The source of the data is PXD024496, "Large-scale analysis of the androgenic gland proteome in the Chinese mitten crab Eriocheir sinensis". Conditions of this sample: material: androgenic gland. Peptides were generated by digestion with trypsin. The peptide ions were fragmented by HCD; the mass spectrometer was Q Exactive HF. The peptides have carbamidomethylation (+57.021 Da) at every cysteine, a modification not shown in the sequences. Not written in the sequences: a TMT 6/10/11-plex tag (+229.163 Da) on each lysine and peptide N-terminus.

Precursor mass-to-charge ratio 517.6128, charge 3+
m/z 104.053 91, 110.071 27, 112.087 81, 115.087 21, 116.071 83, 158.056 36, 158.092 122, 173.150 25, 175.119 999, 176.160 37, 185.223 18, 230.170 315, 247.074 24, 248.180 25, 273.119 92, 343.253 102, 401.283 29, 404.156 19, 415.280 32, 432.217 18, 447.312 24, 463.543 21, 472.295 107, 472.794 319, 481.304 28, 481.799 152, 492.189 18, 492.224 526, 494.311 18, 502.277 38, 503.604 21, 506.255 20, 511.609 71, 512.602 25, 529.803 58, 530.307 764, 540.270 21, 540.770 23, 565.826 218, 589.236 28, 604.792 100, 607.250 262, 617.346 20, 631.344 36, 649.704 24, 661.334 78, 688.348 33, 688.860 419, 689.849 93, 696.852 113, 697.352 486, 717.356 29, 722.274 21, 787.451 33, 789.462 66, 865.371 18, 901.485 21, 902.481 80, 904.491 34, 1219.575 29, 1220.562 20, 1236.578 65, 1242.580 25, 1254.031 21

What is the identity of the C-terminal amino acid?
R, that is, arginine.

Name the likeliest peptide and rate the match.
LEKDN(deam)AMDR
Estimated probability: 99%
Also possible: none found

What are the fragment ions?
[(104.053, "immonium M"), (112.087, "immonium R-NH3"), (158.092, "y1-NH3"), (175.119, "y1"), (230.170, "tag ion"), (247.074, "MD internal"), (273.119, "y2-NH3"), (343.253, "b1"), (404.156, "y3-NH3"), (415.280, "b3 2+"), (472.295, "b2"), (472.794, "b4 2+"), (492.224, "y4"), (511.609, "precursor-H2O 3+"), (530.307, "b5 2+"), (540.270, "y7 2+"), (540.770, "y7 2+ iso1"), (565.826, "b6 2+"), (589.236, "y5-H2O"), (604.792, "y8 2+"), (607.250, "y5"), (631.344, "b7 2+"), (688.860, "b8 2+"), (717.356, "EKDN(deam) internal"), (722.274, "y6")]

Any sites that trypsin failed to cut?
The number of missed sites is 1: after K3.